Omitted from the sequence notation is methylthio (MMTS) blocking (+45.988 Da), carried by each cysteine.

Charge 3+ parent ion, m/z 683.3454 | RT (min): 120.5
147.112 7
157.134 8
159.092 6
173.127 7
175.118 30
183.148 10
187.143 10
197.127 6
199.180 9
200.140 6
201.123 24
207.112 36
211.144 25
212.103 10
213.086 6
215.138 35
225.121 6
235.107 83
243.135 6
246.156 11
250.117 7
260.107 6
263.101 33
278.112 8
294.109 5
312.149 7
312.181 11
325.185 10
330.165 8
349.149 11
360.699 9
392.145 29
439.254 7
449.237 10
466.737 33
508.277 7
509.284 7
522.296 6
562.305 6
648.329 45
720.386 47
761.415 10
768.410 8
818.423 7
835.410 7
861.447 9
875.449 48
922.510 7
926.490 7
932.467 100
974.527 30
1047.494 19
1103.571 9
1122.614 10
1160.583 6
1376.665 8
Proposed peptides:
#1 YANPLLDTLDPN[+0.9840]GTIHHR | secure
Formula: C90H138N26O29; Theoretical neutral mass: 2047.0123 Da; Mass error: +1.0 ppm; Intensity explained: 58%; Bonds covered: 11 of 17; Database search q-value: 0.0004; Measured neutral mass: 2047.014 Da; Order not fixed by the main ion series: Y1-A2, P4-L6, D7-T8, G13-I15
Fragment annotation: 175.118 is y1+ | 183.148 is PL-CO internal | 187.143 is TL-CO internal | 197.127 is TL-H2O internal | 207.112 is a2+ | 211.144 is PL internal | 212.103 is NP internal | 213.086 is DP internal | 215.138 is TL internal | 225.121 is y3++ | 235.107 is b2+ | 312.181 is y2+ | 325.185 is NPL internal | 330.165 is LDT internal | 349.149 is b3+ | 360.699 is y6++ | 439.254 is PLLD internal | 449.237 is y3+ | 466.737 is y8++ | 720.386 is y6+ | 835.410 is y7+ | 932.467 is y8+ | 1047.494 is y9+ | 1160.583 is y10+ | 1376.665 is y12+

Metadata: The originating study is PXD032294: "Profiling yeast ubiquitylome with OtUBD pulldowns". The sample originates from Saccharomyces cerevisiae. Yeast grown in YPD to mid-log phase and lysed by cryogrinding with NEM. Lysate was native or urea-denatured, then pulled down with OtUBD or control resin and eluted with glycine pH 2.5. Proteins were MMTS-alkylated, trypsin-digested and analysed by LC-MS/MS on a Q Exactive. Recorded for this sample: material: whole cell lysate, affinity pulldown eluate; medium: YPD; time: mid-exponential phase. Proteins were digested with trypsin. What were the spectra measured on? Q Exactive.